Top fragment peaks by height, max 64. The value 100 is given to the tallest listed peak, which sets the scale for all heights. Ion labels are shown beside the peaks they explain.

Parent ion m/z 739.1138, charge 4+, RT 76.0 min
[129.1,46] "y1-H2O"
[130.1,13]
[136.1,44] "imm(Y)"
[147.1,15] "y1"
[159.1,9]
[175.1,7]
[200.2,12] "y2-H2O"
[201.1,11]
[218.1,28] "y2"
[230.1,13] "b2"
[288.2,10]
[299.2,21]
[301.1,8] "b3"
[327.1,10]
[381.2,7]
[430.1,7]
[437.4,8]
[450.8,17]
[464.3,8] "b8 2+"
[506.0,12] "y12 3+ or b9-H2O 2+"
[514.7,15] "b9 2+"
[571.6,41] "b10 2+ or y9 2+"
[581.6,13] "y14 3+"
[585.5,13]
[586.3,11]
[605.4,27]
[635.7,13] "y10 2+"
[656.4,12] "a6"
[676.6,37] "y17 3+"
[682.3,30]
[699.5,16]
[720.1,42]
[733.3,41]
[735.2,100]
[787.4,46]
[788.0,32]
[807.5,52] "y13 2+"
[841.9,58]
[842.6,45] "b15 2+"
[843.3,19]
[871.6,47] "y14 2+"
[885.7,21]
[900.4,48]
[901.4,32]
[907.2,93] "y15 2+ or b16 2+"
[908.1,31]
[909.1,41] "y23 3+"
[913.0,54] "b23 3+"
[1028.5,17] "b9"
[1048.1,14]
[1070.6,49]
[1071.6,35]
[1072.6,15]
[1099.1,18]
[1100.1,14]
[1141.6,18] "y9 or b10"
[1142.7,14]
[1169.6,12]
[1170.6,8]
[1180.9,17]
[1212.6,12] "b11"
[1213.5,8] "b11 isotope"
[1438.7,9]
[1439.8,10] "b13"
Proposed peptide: NDANRLQDTIAKVEDEYRAFQEEAK, high
Mods: none
Elemental formula: C125H197N37O46
Calculated mass: 2952.4213 Da
Matched intensity: 44%
Species: Mus musculus
Measured neutral mass: 2952.426 Da
Order not shown by the fragments: N1-D2, N4-D8, I10-A11, E14-D15, E16-E23

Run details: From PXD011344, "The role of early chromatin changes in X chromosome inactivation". Organism(s): Mus musculus. Enzymatic digestion was performed using trypsin. Tandem mass spectra were obtained on Orbitrap Fusion by means of HCD fragmentation. Fragments were measured at unit resolution, so match them within 0.5 m/z.